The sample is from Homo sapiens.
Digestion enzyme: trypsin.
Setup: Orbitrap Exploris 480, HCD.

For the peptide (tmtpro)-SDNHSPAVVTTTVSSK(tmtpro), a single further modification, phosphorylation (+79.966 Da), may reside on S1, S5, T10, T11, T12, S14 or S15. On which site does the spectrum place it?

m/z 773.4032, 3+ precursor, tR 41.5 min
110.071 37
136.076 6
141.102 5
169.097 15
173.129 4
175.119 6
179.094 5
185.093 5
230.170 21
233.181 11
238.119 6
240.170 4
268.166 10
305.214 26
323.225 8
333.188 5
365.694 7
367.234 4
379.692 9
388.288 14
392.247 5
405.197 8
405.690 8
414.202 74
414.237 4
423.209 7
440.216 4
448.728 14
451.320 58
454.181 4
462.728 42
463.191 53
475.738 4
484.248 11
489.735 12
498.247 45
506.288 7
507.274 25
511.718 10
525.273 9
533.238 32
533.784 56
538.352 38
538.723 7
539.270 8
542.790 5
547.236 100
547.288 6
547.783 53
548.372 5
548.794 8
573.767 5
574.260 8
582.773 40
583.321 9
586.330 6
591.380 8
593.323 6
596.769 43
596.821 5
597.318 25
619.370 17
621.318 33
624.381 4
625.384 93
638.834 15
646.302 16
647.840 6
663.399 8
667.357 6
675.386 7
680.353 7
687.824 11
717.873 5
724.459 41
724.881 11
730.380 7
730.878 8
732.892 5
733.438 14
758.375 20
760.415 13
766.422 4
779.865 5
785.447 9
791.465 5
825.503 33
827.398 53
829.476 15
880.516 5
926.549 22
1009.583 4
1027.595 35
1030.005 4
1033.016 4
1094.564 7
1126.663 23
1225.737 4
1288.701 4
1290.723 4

(tmtpro)-SDNHS(ph)PAVVTTTVSSK(tmtpro), modified at S5. What is seen for b2 at 507.274, b3 at 621.318 and b4 at 758.375 fits S5 and does not fit S1. The fragment evidence, b5(2+) at 463.191, b7(2+) at 547.236 and b8(2+) at 596.769, agrees with S5 but not with T10. Take b5(2+) at 463.191, b7(2+) at 547.236 and b8(2+) at 596.769: this evidence fits S5 and not T11.

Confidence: high
Marked peaks: 451.320 y1 +K(tmtpro) | 538.352 y2 +S | 625.384 y3 +S | 724.459 y4 +V | 825.503 y5 +T | 926.549 y6 +T | 1027.595 y7 +T | 1126.663 y8 +V | 1225.737 y9 +V | 392.247 b1 +(tmtpro)-S | 507.274 b2 +D | 621.318 b3 +N | 758.375 b4 +H | 379.692 b4(2+) | 463.191 b5(2+) +S(ph) | 511.718 b6(2+) +P | 547.236 b7(2+) +A | 596.769 b8(2+) +V | 646.302 b9(2+) +V | 1009.583 y7-H2O | 827.398 b5-H3PO4 | 414.202 b5-H3PO4(2+) | 454.181 b5-H2O(2+) | 462.728 b6-H3PO4(2+) | 498.247 b7-H3PO4(2+) | 538.723 b7-NH3(2+) | 1094.564 b8-H3PO4 | 547.783 b8-H3PO4(2+) | 597.318 b9-H3PO4(2+) | 647.840 b10-H3PO4(2+) | 687.824 b10-H2O(2+) | 593.323 a3 | 730.380 a4 | 141.102 int PA-CO | 169.097 int PA | 268.166 int PAV | 367.234 int PAVV | 110.071 Imm-H | 305.214 tag ion